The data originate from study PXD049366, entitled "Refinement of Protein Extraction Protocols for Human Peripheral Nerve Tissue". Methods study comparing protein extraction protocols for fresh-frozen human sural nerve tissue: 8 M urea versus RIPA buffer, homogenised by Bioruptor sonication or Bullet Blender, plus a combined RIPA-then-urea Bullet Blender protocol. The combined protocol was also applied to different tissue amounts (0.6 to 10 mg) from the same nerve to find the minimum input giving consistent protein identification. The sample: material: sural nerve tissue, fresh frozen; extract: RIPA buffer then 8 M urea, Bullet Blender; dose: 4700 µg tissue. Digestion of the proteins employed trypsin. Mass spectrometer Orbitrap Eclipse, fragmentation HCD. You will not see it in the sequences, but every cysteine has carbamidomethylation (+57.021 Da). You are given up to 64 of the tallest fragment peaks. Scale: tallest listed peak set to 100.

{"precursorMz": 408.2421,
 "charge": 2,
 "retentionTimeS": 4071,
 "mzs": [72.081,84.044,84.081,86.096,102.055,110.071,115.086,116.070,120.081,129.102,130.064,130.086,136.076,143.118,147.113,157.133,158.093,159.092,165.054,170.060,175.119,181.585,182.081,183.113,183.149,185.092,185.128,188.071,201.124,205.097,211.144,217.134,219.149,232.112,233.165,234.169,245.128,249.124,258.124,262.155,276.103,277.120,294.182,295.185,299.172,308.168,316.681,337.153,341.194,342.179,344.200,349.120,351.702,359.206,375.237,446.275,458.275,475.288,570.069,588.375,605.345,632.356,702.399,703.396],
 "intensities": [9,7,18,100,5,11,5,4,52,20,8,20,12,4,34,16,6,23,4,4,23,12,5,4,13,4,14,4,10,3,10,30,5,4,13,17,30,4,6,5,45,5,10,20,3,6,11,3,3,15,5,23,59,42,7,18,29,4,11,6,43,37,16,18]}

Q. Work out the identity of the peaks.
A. 175.12 is y(1) +R, 262.16 is y(2) +S, 359.21 is y(3) +P, 458.28 is y(4) +V, 605.35 is y(5) +F, 702.40 is y(6) +P, 351.70 is y(6) 2+, 211.14 is b(2) +LP, 158.09 is y(1)-NH3, 245.13 is y(2)-NH3, 341.19 is y(3)-H2O, 342.18 is y(3)-NH3, 183.15 is a(2), 185.09 is internal-PS, 344.20 is internal-PFV, 72.08 is V immonium, 86.10 is L/I immonium, 120.08 is F immonium

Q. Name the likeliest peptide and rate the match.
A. LPFVPSR (prob. 0.99)

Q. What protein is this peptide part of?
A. Fibromodulin (FMOD, Q06828), residues 100 to 106.

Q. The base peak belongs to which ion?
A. The peak at m/z 86.096 comes from L/I immonium, that is, the immonium ion of leucine or isoleucine.

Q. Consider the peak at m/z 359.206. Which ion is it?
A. The signal at m/z 359.206 is annotated y(3): the last 3 residues (PSR), charge 1+.

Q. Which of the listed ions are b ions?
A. b2.